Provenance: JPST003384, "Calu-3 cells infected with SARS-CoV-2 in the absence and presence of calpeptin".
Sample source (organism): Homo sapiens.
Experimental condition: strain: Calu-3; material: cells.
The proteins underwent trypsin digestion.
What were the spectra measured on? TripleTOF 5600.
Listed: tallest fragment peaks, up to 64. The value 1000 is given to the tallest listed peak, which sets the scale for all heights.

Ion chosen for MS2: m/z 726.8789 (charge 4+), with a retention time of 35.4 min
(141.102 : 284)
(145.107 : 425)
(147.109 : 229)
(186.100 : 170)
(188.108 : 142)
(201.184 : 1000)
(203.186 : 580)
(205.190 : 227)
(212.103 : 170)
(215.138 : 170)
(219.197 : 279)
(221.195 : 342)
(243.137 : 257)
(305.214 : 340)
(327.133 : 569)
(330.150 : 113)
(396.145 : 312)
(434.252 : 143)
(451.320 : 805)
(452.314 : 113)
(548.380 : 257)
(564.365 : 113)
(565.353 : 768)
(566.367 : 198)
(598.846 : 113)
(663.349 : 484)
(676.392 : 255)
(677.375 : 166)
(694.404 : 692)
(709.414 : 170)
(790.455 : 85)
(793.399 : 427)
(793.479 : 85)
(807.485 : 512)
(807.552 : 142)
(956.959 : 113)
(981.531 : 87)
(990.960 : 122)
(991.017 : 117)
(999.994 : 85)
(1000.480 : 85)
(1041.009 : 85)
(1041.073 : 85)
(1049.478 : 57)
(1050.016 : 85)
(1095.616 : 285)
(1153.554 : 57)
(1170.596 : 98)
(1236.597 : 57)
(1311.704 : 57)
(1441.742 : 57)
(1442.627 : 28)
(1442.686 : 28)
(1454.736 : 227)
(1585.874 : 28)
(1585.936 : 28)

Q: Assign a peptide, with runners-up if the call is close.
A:
1) [+304.2054]-ENDK[+304.2054]TEEMPNDSVLENK[+304.2054] | 99%

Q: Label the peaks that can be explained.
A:
m/z 451.32: y1
m/z 565.35: y2
m/z 694.40: y3
m/z 807.49: y4
m/z 434.25: b1
m/z 1095.62: b4
m/z 598.85: b5(2+)
m/z 663.35: b6(2+)
m/z 1454.74: b7
m/z 793.40: b8(2+)
m/z 999.99: b12(2+)
m/z 1170.60: b15(2+)
m/z 676.39: y3-18
m/z 677.38: y3-17
m/z 790.46: y4-17
m/z 990.96: b12-18(2+)
m/z 1041.01: b13-17(2+)
m/z 212.10: internal-PN
m/z 305.21: tag ion

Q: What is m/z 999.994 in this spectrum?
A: m/z 999.994 is assigned as b12(2+), that is, the first 12 residues (ENDKTEEMPNDS), charge 2+.

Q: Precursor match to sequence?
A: A theoretical m/z of 726.8810 puts the error at -2.9 ppm.

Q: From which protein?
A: Nuclear autoantigenic sperm protein (NASP, P49321), residues 486 to 502.